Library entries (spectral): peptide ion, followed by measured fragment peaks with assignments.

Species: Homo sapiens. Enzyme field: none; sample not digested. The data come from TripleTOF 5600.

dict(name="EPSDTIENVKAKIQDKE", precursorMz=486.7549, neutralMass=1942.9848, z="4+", mz=[129.099,181.095,187.139,203.060,209.087,209.094,209.100,244.090,276.155,411.134,411.160,430.229,472.271,477.752,482.256,482.498,482.506,482.511,505.941,505.950,505.966,544.309,567.293,567.638,573.305,632.322,642.349,831.454,831.485,868.125,959.544,1171.562,1172.692,1283.668,1283.726,1301.659,1301.686,1301.701,1301.750,1367.809,1367.840,1367.910,1414.746,1414.815,1515.800,1515.817,1515.840,1515.853,1612.878,1630.863,1630.889,1630.931,1699.949,1717.844,1717.875,1717.930,1906.954,1907.012,1924.964,1926.044,1943.006,1943.091,1943.947,1943.985], intensity=[10,14,14,9,40,20,9,8,10,6,9,11,17,11,25,9,8,8,19,12,9,8,16,11,23,8,10,14,8,11,10,10,13,7,12,17,21,32,32,7,7,7,30,15,7,17,8,63,17,17,18,12,35,20,28,69,23,32,49,17,100,34,49,33], annotation=["","","","","","b_2-H2O","","","y_2","","b_4-H2O","y_15++++","y_12+++","","p-H2O++++","p-NH3++++","p-H2O++++ M+1","p-H2O++++ M+1","","y_13+++","","","","","y_15+++","y_5","y_11-H2O++","y_7","","","y_8","","","y_11-H2O","","","","y_11","","","","","","y_12","","","y_13","","y_14-H2O","y_14","","","","","y_15","","","","","","","","","p"])
Match confidence: 0.99